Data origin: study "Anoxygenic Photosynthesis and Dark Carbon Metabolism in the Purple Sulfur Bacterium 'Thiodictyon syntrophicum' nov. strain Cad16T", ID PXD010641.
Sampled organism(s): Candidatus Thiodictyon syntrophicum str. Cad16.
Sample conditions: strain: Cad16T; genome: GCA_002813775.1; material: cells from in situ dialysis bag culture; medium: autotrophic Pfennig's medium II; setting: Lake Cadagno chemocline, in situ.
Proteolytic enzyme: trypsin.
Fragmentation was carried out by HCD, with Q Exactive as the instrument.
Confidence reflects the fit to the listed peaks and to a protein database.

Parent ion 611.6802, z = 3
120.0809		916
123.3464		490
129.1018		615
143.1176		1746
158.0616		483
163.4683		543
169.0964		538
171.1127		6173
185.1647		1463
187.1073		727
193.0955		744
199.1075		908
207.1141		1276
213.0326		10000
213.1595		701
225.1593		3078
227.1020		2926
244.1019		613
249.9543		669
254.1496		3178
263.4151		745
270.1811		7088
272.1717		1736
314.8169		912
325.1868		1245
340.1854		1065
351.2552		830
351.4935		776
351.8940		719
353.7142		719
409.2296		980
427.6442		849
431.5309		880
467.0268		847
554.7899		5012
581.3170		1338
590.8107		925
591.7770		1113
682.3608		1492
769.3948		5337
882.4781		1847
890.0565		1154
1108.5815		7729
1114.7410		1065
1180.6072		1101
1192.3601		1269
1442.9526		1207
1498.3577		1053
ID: VAVLGLTAPELSTATHPR (0.99)
Mass error: +1.7 ppm
Matched intensity: 54%
Cleavages seen: 9 of 17
Protein: Multifunctional 2',3'-cyclic-nucleotide 2'-phosphodiesterase/5'-nucleotidase/3'-nucleotidase (THSYN_26690, A0A2K8UF14)
Order not fixed by the main ion series: V1-A2, L4-A8, P9-E10, A14-T15, P17-R18
Assignments:
120.0809		916 n/a
123.3464		490 n/a
129.1018		615 n/a
143.1176		1746 a2
158.0616		483 n/a
163.4683		543 n/a
169.0964		538 internal AP
171.1127		6173 b2
185.1647		1463 internal VL-CO
187.1073		727 n/a
193.0955		744 n/a
199.1075		908 internal PE-CO
207.1141		1276 n/a
213.0326		10000 n/a
213.1595		701 internal VL
225.1593		3078 n/a
227.1020		2926 internal PE
244.1019		613 n/a
249.9543		669 n/a
254.1496		3178 n/a
263.4151		745 n/a
270.1811		7088 b3
272.1717		1736 y2
314.8169		912 n/a
325.1868		1245 n/a
340.1854		1065 internal PEL
351.2552		830 n/a
351.4935		776 n/a
351.8940		719 n/a
353.7142		719 n/a
409.2296		980 y3
427.6442		849 n/a
431.5309		880 n/a
467.0268		847 n/a
554.7899		5012 y10(2+)
581.3170		1338 y5
590.8107		925 n/a
591.7770		1113 n/a
682.3608		1492 y6
769.3948		5337 y7
882.4781		1847 y8
890.0565		1154 n/a
1108.5815		7729 y10
1114.7410		1065 n/a
1180.6072		1101 n/a
1192.3601		1269 n/a
1442.9526		1207 n/a
1498.3577		1053 n/a